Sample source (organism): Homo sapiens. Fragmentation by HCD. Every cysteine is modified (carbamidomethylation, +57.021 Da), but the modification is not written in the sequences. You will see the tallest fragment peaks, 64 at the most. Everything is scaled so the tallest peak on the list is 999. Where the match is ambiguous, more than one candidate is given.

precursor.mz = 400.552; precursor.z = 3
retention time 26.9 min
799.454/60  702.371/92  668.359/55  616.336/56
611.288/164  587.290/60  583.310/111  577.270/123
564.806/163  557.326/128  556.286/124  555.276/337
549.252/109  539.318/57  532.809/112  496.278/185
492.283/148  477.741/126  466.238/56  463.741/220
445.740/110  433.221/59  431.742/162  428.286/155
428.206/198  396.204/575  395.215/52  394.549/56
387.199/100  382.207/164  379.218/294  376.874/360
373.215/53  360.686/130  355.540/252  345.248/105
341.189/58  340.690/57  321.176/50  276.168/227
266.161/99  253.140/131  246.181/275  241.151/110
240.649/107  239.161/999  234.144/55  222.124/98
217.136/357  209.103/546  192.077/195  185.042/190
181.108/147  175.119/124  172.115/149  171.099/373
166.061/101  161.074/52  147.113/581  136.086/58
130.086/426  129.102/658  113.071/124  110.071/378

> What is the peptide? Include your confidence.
{"AHKELEM(ox)VVK": 0.99}

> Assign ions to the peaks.
147.113: y1; 246.181: y2; 345.248: y3; 492.283: y4; 496.278: y8++; 564.806: y9++; 376.874: y9+++; 209.103: b2; 466.238: b4; 428.206: b7++; 477.741: b8++; 129.102: y1-H2O; 130.086: y1-NH3; 428.286: y4-CH4SO; 557.326: y5-CH4SO; 799.454: y7-CH4SO; 532.809: y9-CH4SO++; 556.286: y9-NH3++; 181.108: a2; 379.218: p-CH4SO+++; 394.549: p-H2O+++; 110.071: Imm-H